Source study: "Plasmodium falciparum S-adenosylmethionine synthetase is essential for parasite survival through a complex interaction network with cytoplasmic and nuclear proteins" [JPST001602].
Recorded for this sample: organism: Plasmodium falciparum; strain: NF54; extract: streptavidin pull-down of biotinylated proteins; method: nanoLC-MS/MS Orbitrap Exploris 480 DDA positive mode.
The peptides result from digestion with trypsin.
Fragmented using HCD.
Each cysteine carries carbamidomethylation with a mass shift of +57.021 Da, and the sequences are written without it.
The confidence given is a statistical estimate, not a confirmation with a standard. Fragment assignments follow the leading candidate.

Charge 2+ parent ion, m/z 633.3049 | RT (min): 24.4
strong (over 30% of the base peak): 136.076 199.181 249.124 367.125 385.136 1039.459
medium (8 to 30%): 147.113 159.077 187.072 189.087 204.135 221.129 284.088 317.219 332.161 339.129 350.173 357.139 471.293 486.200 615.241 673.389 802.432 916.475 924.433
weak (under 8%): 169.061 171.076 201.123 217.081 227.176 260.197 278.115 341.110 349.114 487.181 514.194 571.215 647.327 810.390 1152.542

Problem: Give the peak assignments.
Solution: Y immonium at 136.076, a2 at 159.077, y2 at 204.135, y8 at 916.475, y1 at 147.113, y7 at 802.432, b2 at 187.072, y3 at 317.219, y6 at 673.389, b2-H2O at 169.061, int NEEN at 487.181

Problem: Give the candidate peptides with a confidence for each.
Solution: DAYNEENLLGK
Est. probability: 0.99
Other candidates: none